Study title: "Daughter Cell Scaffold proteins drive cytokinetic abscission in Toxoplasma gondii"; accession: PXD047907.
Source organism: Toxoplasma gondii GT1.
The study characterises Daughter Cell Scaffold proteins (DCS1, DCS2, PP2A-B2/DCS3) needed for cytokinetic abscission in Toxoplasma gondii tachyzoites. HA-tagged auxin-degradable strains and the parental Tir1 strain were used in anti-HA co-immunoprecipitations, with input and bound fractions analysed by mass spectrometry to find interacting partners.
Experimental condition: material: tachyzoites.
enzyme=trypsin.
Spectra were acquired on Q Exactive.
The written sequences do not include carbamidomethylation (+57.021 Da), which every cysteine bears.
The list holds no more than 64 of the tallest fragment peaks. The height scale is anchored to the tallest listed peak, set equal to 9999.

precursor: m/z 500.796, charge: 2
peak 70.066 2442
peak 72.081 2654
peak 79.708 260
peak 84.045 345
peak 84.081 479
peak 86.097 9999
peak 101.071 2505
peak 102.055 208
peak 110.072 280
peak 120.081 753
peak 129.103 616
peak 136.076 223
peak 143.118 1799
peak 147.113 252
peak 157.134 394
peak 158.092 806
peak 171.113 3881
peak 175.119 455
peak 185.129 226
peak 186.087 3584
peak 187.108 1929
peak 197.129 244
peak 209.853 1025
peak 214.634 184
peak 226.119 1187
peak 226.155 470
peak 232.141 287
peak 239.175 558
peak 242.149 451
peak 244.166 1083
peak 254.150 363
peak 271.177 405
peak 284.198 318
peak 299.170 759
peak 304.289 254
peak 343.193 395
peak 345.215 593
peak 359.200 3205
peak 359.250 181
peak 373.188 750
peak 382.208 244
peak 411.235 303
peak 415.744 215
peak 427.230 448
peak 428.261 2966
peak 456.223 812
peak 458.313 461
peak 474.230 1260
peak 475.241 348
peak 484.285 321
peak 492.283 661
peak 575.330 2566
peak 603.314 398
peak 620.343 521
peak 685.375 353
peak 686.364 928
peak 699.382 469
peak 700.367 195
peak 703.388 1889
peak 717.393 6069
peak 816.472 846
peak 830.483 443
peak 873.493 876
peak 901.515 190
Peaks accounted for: 70.07 (imm P), 72.08 (imm V), 84.05 (imm Q-NH3), 84.08 (imm K-NH3), 86.10 (imm L/I), 101.07 (imm Q), 120.08 (imm F), 129.10 (y(1)-H2O), 143.12 (a(2)), 147.11 (y(1)), 157.13 (internal AI-CO), 171.11 (b(2)), 185.13 (internal AI), 226.12 (internal PQ), 226.16 (y(2)-H2O), 244.17 (y(2)), 284.20 (b(3)), 345.22 (y(3)), 359.20 (y(6)²⁺), 373.19 (internal PQF), 415.74 (y(7)²⁺), 492.28 (y(4)), 603.31 (y(5)-NH3), 620.34 (y(5)), 699.38 (y(6)-H2O), 700.37 (y(6)-NH3), 717.39 (y(6)), 830.48 (y(7)), 901.52 (y(8))
Best match: VAIPQFTPK
Estimated confidence: 0.99
Alternative assignments: none in contention
Monoisotopic mass: 999.5753 Da | Explained intensity: 61% | Bonds covered: 8 of 8 | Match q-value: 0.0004 | Protein: E1 ubiquitin-activating enzyme (TGGT1_290290, S7UQ93) | Protein positions: 806-814 | Observed mass: 999.577 Da | Residues whose order the peaks leave open: none